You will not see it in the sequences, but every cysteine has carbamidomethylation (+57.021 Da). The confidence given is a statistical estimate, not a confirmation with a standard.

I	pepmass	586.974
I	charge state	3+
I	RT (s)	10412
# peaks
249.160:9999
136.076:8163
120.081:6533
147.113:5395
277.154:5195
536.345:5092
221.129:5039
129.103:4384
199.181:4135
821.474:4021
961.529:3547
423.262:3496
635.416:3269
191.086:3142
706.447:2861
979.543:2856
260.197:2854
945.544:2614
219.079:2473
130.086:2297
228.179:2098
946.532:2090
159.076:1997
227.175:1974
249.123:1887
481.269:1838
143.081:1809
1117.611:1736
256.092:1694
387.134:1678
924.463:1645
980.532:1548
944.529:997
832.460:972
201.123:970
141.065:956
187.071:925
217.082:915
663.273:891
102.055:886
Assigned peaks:
147.113 → y1+ +K
260.197 → y2+ +L
423.262 → y3+ +Y
536.345 → y4+ +I
635.416 → y5+ +V
706.447 → y6+ +A
821.474 → y7+ +D
979.543 → y9+ +GT
277.154 → b2+ +LY
129.103 → y1-H2O+
130.086 → y1-NH3+
961.529 → y9-H2O+
481.269 → y9-H2O++
1117.611 → y11-H2O+
663.273 → b6-H2O+
249.160 → a2+
141.065 → int GT-H2O
159.076 → int GT
187.071 → int EG
191.086 → int SM-CO
217.082 → int TD
219.079 → int SM
102.055 → immonium E
136.076 → immonium Y
Sequence: LYSMEGVGTDAVIYLK [0.99]
Molecular formula: C80H127N17O25S; Theoretical neutral mass: 1757.8910 Da; Bond coverage: 9 of 15; Protein: [Pyruvate dehydrogenase (acetyl-transferring)] kinase isozyme 3, mitochondrial (PDK3, Q15120); Neutral mass: 1757.900 Da; Residues the ladder does not order: L1-Y2, S3-V7, G8-T9

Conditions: Sampled organism(s): Homo sapiens. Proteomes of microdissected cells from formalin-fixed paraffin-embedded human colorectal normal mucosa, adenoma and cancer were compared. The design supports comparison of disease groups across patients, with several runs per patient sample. Experimental condition: material: colorectal tissue, microdissected cells (FFPE); clinical group: adenoma. Digestion enzyme: trypsin. Peptide fragmentation: HCD.